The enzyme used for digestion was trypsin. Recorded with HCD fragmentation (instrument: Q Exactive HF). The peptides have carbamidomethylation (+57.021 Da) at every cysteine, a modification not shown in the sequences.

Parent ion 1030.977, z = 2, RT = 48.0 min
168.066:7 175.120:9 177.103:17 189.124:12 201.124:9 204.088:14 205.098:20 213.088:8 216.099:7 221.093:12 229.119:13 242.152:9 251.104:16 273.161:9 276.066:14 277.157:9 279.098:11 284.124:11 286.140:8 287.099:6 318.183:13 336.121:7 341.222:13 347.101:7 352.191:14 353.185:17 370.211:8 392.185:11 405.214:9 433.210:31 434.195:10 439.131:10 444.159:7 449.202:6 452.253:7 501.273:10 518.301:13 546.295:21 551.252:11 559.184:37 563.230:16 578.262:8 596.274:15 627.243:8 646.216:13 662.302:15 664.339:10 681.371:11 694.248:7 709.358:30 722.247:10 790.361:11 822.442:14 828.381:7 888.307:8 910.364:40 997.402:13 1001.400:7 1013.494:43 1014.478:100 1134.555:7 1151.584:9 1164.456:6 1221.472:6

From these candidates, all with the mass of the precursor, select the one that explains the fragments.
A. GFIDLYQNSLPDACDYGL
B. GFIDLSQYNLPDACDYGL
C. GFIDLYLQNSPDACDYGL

Answer C: GFIDLYLQNSPDACDYGL.

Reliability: 0.99
Identified fragments: 177.10 -> a2 | 189.12 -> y2 | 205.10 -> b2 | 284.12 -> int(PDA) | 318.18 -> b3 | 336.12 -> int(DYG) | 352.19 -> y3 | 392.19 -> int(DLY) | 405.21 -> a4 | 433.21 -> b4 | 439.13 -> int(CDY) | 444.16 -> int(PDAC) | 449.20 -> y4-H2O | 518.30 -> a5 | 546.30 -> b5 | 559.18 -> int(PDACD) | 627.24 -> y5 | 709.36 -> b6 | 722.25 -> int(PDACDY) | 822.44 -> b7 | 910.36 -> y8 | 997.40 -> y9 | 1134.56 -> b10-NH3 | 1151.58 -> b10